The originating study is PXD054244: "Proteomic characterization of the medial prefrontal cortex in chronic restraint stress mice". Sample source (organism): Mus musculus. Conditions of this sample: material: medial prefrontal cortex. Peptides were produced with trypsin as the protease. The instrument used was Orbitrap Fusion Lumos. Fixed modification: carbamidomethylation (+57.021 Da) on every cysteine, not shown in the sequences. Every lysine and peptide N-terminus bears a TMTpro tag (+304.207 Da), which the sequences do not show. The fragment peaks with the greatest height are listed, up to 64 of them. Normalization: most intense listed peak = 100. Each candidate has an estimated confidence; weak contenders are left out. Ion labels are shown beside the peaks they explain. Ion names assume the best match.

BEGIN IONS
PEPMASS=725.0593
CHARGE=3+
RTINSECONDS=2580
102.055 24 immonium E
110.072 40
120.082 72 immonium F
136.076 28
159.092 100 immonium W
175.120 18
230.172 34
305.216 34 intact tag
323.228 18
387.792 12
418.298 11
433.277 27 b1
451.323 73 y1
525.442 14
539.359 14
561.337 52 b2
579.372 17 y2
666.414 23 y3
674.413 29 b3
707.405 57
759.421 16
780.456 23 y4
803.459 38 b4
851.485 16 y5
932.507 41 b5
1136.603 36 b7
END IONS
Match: QQLEEFGWANSQK
Conf.: 0.99
Competing matches: none
Calculated mass: 2172.1461 Da | Precursor error: +4.6 ppm | Intensity explained: 70% | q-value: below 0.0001 | Protein match: Dual specificity protein phosphatase 15 (Dusp15, Q8R4V2) | Species: Mus musculus